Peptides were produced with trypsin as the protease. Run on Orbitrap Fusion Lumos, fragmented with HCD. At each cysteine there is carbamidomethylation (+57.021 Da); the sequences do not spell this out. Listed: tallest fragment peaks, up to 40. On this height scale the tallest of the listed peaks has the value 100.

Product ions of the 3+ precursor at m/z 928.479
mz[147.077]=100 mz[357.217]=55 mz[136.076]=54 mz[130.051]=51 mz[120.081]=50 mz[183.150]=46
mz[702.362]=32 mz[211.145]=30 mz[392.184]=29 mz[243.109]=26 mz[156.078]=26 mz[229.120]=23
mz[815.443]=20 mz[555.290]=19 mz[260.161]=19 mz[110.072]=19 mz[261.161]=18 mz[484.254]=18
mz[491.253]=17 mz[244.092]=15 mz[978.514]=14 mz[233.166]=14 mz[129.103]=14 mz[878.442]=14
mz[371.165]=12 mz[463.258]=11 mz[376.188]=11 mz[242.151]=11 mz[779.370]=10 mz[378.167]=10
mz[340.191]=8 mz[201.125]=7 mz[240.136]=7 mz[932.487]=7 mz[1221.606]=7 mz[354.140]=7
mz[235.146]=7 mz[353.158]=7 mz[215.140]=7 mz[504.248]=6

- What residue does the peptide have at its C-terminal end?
  Histidine, H.

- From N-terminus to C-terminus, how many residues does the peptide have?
  The peptide has 23 residues.

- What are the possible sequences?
  IDYVLQEKPIESFNEYLFALQSH
P(correct): 0.90

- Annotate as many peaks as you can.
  [(156.08, "y1 +H"), (243.11, "y2 +S"), (371.17, "y3 +Q"), (484.25, "y4 +L"), (555.29, "y5 +A"), (702.36, "y6 +F"), (815.44, "y7 +L"), (978.51, "y8 +Y"), (1221.61, "y10 +NE"), (229.12, "b2 +ID"), (392.18, "b3 +Y"), (491.25, "b4 +V"), (353.16, "y3-H2O"), (354.14, "y3-NH3"), (201.13, "a2"), (463.26, "a4"), (183.15, "internal PI-CO"), (211.15, "internal PI"), (233.17, "internal LF-CO"), (242.15, "internal LQ"), (244.09, "internal NE"), (261.16, "internal LF"), (340.19, "internal PIE"), (378.17, "internal DYV"), (110.07, "imm(H)"), (120.08, "imm(F)"), (136.08, "imm(Y)")]

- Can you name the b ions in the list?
  b2, b3 and b4.

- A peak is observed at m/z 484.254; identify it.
  m/z 484.254, ion y4, the last 4 residues (LQSH), charge 1+.

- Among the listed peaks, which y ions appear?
  y1, y2, y3, y4, y5, y6, y7, y8 and y10.

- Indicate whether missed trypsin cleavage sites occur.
  No.